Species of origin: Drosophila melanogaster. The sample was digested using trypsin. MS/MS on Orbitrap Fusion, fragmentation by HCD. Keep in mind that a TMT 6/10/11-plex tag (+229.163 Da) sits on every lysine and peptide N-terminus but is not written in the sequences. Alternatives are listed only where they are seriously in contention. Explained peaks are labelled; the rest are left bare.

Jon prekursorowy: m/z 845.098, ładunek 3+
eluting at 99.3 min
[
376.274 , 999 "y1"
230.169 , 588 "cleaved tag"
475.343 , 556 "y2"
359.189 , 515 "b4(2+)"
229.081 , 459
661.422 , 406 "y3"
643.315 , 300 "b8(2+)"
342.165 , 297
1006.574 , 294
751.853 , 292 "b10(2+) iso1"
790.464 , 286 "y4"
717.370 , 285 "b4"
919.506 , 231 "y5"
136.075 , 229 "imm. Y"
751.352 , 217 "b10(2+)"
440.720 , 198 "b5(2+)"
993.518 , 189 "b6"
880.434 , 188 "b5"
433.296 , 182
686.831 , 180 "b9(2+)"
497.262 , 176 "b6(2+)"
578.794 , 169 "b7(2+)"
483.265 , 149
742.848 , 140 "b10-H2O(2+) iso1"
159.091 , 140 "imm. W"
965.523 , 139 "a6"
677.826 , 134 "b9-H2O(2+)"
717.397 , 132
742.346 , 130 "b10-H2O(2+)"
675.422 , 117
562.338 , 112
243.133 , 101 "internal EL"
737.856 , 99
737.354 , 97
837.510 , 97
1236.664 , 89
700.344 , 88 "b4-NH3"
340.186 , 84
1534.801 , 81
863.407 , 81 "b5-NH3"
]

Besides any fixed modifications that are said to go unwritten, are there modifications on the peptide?
Modifications to report: none.

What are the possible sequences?
RSEDYIYESELEEWVK (secure, 99%)